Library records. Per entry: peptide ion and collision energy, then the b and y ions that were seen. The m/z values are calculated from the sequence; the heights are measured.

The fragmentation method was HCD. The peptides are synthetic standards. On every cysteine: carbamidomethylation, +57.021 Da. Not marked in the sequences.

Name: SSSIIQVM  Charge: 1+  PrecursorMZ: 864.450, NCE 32
150.058, 3623 y1
175.071, 870 b2
249.127, 870 y2
262.103, 2898 b3
375.187, 10000 b4
377.185, 1449 y3
488.271, 3623 b5
490.269, 435 y4
616.330, 1305 b6
715.398, 1160 b7

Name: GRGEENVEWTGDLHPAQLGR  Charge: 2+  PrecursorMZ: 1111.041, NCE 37
175.119, 2200 y1
214.130, 1000 b2
232.140, 1000 y2
345.224, 900 y3
400.194, 900 b4
529.237, 1700 b5
544.320, 1100 y5
641.373, 7202 y6
643.279, 1000 b6
778.432, 1500 y7
790.858, 1500 b14^2
871.390, 2800 b8
891.516, 9399 y8
938.932, 1500 b17^2
1063.564, 1899 y10
1164.612, 1700 y11
1330.566, 10000 b12
1350.691, 2700 y12
1443.650, 1700 b13
1580.709, 2600 b14

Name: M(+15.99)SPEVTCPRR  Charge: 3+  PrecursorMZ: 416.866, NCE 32
175.119, 2100 y1
235.075, 1100 b2
294.655, 300 y4^2
345.179, 1600 y5^2
394.713, 5898 y6^2
428.273, 400 y3
459.235, 5601 y7^2
507.761, 10000 y8^2
551.277, 1500 y9^2
588.303, 400 y4
689.351, 600 y5
788.420, 300 y6
917.462, 200 y7

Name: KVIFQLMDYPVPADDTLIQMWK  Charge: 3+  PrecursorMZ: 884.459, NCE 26
147.113, 300 y1
333.192, 400 y2
341.255, 200 b3
464.233, 400 y3
488.270, 200 b8^2
569.802, 400 b9^2
592.291, 600 y4
616.382, 200 b5
618.328, 900 b10^2
659.329, 10000 y11^2
667.862, 200 b11^2
705.375, 900 y5
716.389, 200 b12^2
729.466, 500 b6
818.459, 500 y6
838.921, 100 y14^2
860.506, 500 b7
919.507, 500 y7
975.533, 1801 b8
1034.534, 500 y8
1138.597, 4399 b9
1149.561, 1400 y9
1220.598, 700 y10
1235.649, 200 b10
1317.651, 7900 y11
1334.718, 4099 b11
1416.719, 200 y12
1513.772, 400 y13

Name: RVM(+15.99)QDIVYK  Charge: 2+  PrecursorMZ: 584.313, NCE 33
147.113, 5898 y1
256.177, 200 b2
266.139, 200 b4^2
310.176, 10000 y2
323.652, 2700 b5^2
380.195, 200 b6^2
403.212, 700 b3
409.245, 1100 y3
522.329, 1000 y4
531.271, 400 b4
646.298, 8501 b5
759.382, 7798 b6
858.450, 8198 b7
1021.514, 1801 b8

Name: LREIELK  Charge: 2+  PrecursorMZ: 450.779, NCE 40
147.113, 4299 y1
260.197, 1600 y2
270.192, 1300 b2
399.235, 3000 b3
512.319, 3201 b4
641.362, 10000 b5
754.446, 500 b6

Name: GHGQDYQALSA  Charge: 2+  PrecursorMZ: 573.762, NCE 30
177.087, 7900 y2
195.088, 700 b2
290.171, 700 y3
329.633, 500 b6^2
380.168, 300 b4
393.662, 2400 b7^2
429.180, 4299 b8^2
485.723, 600 b9^2
495.195, 700 b5
529.239, 700 b10^2
658.258, 1500 b6
786.317, 3401 b7
857.354, 10000 b8
952.437, 300 y9
970.438, 3899 b9

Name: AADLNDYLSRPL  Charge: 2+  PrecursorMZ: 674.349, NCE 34
132.102, 500 y1
143.081, 3301 b2
229.155, 3701 y2
258.108, 10000 b3
371.193, 600 b4
385.256, 1500 y3
472.288, 5400 y4
485.235, 300 b5
585.372, 4700 y5
600.262, 300 b6
748.435, 6299 y6
763.326, 100 b7
863.462, 5298 y7
977.505, 8101 y8
1090.589, 1500 y9
1119.543, 800 b10
1205.616, 1600 y10

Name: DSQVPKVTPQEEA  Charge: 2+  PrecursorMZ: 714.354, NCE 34
203.066, 2100 b2
219.098, 1000 y2
331.125, 10000 b3
348.140, 500 y3
430.193, 4099 b4
476.199, 400 y4
476.759, 200 b9^2
527.246, 300 b5
573.251, 8198 y5
605.309, 200 b11^2
655.341, 300 b6
674.299, 1700 y6
754.409, 1600 b7
773.368, 200 y7
855.457, 3301 b8
901.463, 500 y8
998.515, 7700 y9
1080.568, 900 b10
1097.584, 800 y10
1209.611, 300 b11

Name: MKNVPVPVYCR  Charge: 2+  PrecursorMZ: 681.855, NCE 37
175.119, 700 y1
260.143, 1600 b2
335.150, 200 y2
374.186, 2400 b3
473.254, 600 b4
498.213, 300 y3
694.334, 2000 y5
793.403, 400 y6
890.455, 10000 y7
989.524, 1000 y8
1103.567, 1899 y9

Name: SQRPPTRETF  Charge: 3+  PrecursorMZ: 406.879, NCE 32
166.086, 2942 y1
186.603, 823 b3^2
216.098, 1059 b2
267.134, 588 y2
372.199, 2705 b3
375.693, 235 y6^2
412.230, 706 b7^2
424.219, 1530 y7^2
469.252, 353 b4
476.752, 1059 b8^2
502.270, 10000 y8^2
527.275, 1530 b9^2
552.278, 1294 y4
566.305, 7412 b5
653.325, 2118 y5
750.378, 2588 y6
847.431, 3647 y7

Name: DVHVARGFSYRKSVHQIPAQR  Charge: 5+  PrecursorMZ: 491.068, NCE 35
175.119, 1200 y1
215.103, 200 b2
236.137, 2400 y4^2
303.178, 400 y2
352.162, 700 b3
374.215, 1100 y3
441.733, 100 b8^2
451.230, 100 b4
471.267, 10000 y4
580.641, 2000 b15^3
584.352, 500 y5
623.327, 700 b16^3
870.458, 200 b15^2